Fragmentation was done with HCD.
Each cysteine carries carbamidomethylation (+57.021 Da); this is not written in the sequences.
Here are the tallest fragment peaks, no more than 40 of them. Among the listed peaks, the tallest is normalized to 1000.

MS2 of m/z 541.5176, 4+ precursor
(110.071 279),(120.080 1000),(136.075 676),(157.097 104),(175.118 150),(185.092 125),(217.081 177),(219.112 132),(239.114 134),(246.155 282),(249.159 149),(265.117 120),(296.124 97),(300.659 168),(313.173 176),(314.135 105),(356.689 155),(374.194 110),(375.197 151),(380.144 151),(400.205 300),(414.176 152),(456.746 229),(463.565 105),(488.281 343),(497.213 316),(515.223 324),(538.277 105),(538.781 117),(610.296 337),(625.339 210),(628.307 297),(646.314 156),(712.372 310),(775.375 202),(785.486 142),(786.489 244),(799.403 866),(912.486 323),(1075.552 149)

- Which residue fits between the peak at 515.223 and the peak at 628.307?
  Gap: 113.084 | Match: leucine or isoleucine (L/I) | Residue mass: 113.084

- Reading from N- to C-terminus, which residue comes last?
  Arginine, written R.

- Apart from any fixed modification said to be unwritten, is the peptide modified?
  No modification to report.

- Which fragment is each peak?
  y1 (175.12) | y2 (246.16) | y3 (375.20) | y4 (488.28) | y5 (625.34) | y5 2+ (313.17) | y6 (712.37) | y6 2+ (356.69) | y7 (799.40) | y7 2+ (400.21) | y8 (912.49) | y8 2+ (456.75) | y9 (1075.55) | y9 2+ (538.28) | y11 2+ (646.31) | y12 3+ (463.57) | b3 (414.18) | b4 (515.22) | b5 (628.31) | b6 (775.38) | b4-H2O (497.21) | b5-H2O (610.30) | int. PS-CO (157.10) | int. PS (185.09) | int. SE (217.08) | int. HT (239.11) | int. PSE-H2O (296.12) | int. PSE (314.14) | int. SEY (380.14) | Imm-H (110.07) | Imm-F (120.08) | Imm-Y (136.08) | y9 2+ M+1 (538.78)

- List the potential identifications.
  FEHTIFPSEYLSSHLEAR
Reliability: firm, 99%

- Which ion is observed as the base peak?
  mz=120.080; ion=Imm-F; description=the immonium ion of phenylalanine